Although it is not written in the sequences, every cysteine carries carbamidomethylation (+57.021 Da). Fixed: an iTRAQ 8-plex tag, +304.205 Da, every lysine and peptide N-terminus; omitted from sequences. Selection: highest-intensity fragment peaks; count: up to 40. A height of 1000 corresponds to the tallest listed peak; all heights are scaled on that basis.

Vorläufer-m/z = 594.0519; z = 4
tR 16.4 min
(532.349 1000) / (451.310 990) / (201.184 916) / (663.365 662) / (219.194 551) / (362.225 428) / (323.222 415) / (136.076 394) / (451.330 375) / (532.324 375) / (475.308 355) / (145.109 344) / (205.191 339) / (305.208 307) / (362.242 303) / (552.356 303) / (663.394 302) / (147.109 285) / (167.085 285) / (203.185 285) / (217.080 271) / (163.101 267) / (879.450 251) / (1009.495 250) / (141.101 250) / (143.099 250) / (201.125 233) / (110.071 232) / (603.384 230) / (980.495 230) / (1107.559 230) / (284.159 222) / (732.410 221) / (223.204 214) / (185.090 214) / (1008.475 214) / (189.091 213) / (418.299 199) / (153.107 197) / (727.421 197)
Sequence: GLGMSEEVQPSVESSTK - probable
Chemical formula: C86[13C]14H169N25[15N]2O36S
Monoisotopic mass: 2372.2355 Da
Error: -24.0 ppm
Matched intensity: 36%
Source protein: AAA+ ATPase domain-containing protein (Ahy_A08g038749, A0A445BUG3)
Protein's organism: Arachis hypogaea
Residues the ladder does not order: G1-L2, S5-E6, Q9-S15
What each peak is: 284.159 [internal-PSV], 305.208 [tag ion], 451.310 [y1], 475.308 [b2], 532.349 [b3], 552.356 [y2], 663.365 [b4], 732.410 [b5-H2O], 879.450 [b6], 980.495 [a7], 1008.475 [b7], 1107.559 [b8]

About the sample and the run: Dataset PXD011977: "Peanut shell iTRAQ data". Organism of origin: Arachis hypogaea. Recorded for this sample: run type: fraction series; material: shell; extract: high-pH reversed-phase peptide fraction; itraq channels: mixed treatment conditions. The protease used was trypsin. What were the spectra measured on? TripleTOF 5600.